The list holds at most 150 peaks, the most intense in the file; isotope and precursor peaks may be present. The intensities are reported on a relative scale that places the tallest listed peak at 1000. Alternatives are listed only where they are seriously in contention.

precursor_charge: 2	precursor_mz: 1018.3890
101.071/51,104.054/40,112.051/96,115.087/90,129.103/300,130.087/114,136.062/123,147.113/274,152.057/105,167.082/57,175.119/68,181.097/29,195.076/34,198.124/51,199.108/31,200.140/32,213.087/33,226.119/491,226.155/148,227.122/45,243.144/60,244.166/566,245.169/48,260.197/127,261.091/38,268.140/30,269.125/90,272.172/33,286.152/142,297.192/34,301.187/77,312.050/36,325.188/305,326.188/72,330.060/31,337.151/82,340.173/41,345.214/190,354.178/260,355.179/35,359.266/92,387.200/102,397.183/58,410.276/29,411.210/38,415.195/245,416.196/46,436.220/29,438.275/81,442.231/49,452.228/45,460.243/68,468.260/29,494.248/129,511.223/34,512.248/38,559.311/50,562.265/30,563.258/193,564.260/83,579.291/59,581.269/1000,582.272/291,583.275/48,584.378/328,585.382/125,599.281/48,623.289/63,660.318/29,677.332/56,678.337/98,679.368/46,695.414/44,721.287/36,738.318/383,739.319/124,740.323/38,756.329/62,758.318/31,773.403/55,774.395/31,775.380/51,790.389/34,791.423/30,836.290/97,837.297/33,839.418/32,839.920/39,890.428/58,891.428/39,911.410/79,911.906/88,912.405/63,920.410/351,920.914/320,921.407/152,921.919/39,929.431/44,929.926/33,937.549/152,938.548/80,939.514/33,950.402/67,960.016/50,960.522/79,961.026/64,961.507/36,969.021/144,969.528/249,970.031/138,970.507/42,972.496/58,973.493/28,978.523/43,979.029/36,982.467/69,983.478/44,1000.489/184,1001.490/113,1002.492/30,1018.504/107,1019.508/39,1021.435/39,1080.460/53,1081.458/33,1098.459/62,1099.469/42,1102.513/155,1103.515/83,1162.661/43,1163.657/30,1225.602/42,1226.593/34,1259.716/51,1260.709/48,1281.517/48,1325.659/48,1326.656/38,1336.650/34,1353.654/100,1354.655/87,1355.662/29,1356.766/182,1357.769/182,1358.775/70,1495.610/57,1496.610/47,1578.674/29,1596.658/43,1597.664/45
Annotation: 147.113 = y1; 244.166 = y2; 345.214 = y3; 460.243 = y4; 559.311 = y5; 890.428 = y8; 1102.513 = y10; 129.103 = y1-H2O; 130.087 = y1-NH3; 226.155 = y2-H2O; 442.231 = y4-H2O; 340.173 = b3-H3PO4; 411.210 = b4-H3PO4; 836.290 = b7-H3PO4; 104.054 = M immonium; 245.169 = y2 iso1; 837.297 = b7-H3PO4 iso1; 891.428 = y8 iso1; 1103.515 = y10 iso1
Assignment: S(ph)RNAT(ph)EDPDAMEVDTPK
P(correct): 0.99
Elemental formula: C75H124N22O38P2S | Monoisotopic mass: 2034.7643 Da | Mass error: -0.4 ppm | Share of listed intensity explained: 17% | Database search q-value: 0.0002 | Source protein: Nucleolar GTP-binding protein 1 (NCU05289, Q7S908) | Protein's organism: Neurospora crassa | Precursor neutral mass: 2034.763 Da | Order not fixed by the main ion series: S1-D7, P8-D9, A10-E12

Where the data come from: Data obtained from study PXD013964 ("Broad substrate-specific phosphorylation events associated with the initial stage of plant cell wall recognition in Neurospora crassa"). The sample originates from Neurospora crassa. Conditions of this sample: strain: FGSC 2489; genotype: wild type; medium: Vogel's salts, pre-grown on 2% sucrose; treatment: D-glucose; dose: 2 mM; time: 2 minute; extract: IMAC phosphopeptide enrichment. Proteolysis was carried out with trypsin. Instrument | Q Exactive.